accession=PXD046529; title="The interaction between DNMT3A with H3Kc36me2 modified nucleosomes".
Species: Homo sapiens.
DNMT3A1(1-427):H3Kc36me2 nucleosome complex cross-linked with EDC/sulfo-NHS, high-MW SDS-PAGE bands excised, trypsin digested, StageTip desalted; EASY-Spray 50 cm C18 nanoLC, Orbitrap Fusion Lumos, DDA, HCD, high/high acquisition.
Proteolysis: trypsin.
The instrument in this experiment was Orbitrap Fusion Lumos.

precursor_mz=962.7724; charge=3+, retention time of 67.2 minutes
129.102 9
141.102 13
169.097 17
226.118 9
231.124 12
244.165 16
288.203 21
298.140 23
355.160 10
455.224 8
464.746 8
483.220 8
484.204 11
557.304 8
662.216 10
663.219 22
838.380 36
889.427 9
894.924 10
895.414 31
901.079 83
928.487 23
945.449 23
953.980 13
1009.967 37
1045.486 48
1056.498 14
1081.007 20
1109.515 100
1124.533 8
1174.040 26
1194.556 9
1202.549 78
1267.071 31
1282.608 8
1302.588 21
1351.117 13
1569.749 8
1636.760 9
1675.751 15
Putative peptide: GGAPAEGEGAAETLPEASRAVENGC(cam)C(cam)TPK
Reliability: 90%
Other candidates: n/a
Monoisotopic mass: 2885.2920 Da | Bond coverage: 13 of 28 | Protein match: DNA (cytosine-5)-methyltransferase 3A (DNMT3A, Q9Y6K1) | Protein positions: 112-140 | Protein's organism: Homo sapiens | Neutral mass: 2885.295 Da | Stretches of unproven order: G1-A3, P15-T27, P28-K29
Peak labels: 244.165: y2; 1675.751: y15; 838.380: y15++; 894.924: y16++; 945.449: y17++; 1009.967: y18++; 1045.486: y19++; 1081.007: y20++; 1109.515: y21++; 1174.040: y22++; 1202.549: y23++; 1267.071: y24++; 1302.588: y25++; 1351.117: y26++; 901.079: y26+++; 483.220: b6; 129.102: y1-H2O; 455.224: a6; 141.102: internal AP-CO; 169.097: internal AP; 226.118: internal GAP; 298.140: internal PAE; 355.160: internal PAEG; 484.204: internal PAEGE